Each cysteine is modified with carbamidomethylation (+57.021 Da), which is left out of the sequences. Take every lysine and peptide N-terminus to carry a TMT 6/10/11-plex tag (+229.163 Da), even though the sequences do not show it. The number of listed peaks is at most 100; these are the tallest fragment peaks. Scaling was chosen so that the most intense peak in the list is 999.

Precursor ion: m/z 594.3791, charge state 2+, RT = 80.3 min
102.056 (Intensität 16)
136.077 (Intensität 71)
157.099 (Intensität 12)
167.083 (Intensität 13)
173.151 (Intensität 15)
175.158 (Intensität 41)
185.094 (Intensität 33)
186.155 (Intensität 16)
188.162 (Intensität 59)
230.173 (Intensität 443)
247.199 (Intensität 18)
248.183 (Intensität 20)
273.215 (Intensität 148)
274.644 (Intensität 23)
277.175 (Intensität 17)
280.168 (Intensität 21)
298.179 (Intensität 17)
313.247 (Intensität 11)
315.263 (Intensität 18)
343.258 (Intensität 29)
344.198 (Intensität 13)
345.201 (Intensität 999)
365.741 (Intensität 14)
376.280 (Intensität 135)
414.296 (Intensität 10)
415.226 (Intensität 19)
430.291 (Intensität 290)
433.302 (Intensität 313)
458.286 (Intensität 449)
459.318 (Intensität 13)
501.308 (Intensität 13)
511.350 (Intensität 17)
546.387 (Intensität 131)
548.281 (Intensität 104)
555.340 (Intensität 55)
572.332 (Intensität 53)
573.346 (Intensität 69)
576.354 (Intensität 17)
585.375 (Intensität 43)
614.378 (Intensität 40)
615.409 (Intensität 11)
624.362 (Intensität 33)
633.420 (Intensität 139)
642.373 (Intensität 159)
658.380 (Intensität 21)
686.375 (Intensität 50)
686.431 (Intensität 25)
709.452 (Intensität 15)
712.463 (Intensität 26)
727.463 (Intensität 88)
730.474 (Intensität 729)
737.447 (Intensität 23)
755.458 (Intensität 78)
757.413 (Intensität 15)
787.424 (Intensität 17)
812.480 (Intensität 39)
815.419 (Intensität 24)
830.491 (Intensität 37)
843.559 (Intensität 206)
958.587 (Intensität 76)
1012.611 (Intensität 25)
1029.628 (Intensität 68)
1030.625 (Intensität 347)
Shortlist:
#1 DLPSIGK, 99%
PTMs: only the fixed ones
Elemental formula: C48[13C]8H96N10[15N]2O15
Precursor mass error: +9.2 ppm
Matched intensity: 75%
Bonds covered: 6 of 6
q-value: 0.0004
Protein: Periplasmic binding protein (Dhaf_0343, B8G1N7)
Taxon: Desulfitobacterium hafniense
Precursor neutral mass: 1186.744 Da
Peak assignments: 345.201 b1, 730.474 y5, 458.286 b2, 230.173 intact tag, 433.302 y2, 430.291 a2, 843.559 y6, 642.373 b4, 633.420 y4, 376.280 y1, 546.387 y3, 727.463 a5, 755.458 b5, 555.340 b3, 585.375 prec-H2O 2+, 614.378 a4, 812.480 b6, 185.094 int(PS), 624.362 b4-H2O, 712.463 y5-H2O, 737.447 b5-H2O, 280.168 int(LPS-H2O), 298.179 int(LPS), 365.741 y5 2+, 167.083 int(PS-H2O), 157.099 int(PS-CO), 615.409 y4-H2O

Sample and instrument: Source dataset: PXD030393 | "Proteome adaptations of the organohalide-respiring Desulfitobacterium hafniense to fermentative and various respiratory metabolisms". Sample source (organism): Desulfitobacterium hafniense DCB-2. Sample details: strain: DCB-2; material: cells; extract: OFF-Gel peptide fraction; fraction: 06. Proteins were subjected to digestion with trypsin. Instrument: Orbitrap Fusion Lumos, HCD.